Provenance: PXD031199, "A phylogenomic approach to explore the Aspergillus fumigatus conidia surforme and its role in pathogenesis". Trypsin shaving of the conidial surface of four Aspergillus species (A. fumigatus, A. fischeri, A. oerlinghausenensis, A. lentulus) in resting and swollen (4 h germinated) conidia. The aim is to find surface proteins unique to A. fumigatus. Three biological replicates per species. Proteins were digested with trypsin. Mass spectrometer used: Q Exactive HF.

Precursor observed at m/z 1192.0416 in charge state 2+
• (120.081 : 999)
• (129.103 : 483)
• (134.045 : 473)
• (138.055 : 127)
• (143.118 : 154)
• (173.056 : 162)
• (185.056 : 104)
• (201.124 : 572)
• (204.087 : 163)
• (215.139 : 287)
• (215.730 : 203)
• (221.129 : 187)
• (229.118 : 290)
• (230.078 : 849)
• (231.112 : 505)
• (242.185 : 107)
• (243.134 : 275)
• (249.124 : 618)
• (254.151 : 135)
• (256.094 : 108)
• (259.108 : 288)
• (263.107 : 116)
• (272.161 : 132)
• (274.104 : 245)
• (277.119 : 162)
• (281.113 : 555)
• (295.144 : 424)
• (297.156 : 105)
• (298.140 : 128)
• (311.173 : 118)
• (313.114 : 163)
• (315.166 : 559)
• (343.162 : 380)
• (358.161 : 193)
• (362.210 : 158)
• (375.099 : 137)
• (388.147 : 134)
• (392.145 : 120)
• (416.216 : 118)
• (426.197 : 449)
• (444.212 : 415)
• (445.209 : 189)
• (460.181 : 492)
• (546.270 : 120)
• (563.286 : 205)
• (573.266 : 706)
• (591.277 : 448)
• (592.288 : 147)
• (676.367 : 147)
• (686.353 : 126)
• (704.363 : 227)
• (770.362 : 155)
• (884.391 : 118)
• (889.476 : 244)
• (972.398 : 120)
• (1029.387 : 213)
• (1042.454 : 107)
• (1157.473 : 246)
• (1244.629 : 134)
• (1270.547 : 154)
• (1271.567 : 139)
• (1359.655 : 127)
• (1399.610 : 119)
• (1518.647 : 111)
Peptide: DGGITFIKGPSGNDGGNSADIEFD [very likely, 90%]
Calculated mass: 2382.0612 Da
Matched intensity: 52%
Measured neutral mass: 2382.069 Da
Termini: one end was not made by the enzyme
Peak identities: imm F 120.081, b3 230.078, b6-H2O 573.266, a4 315.166, y2 281.113, y1 134.045, b5-H2O 426.197, b6 591.277, b5 444.212, b4 343.162, internal-SAD 274.104, b9 889.476, b7 704.363, a6 563.286, internal-DIE 358.161, b2 173.056, internal-ITF 362.210, a7 676.367, internal-GIT-H2O 254.151, internal-NSAD 388.147, b13 1244.629, internal-GIT 272.161, b14 1359.655, b7-H2O 686.353, y3-H2O 392.145, a5 416.216, y2-H2O 263.107, internal-SAD-H2O 256.094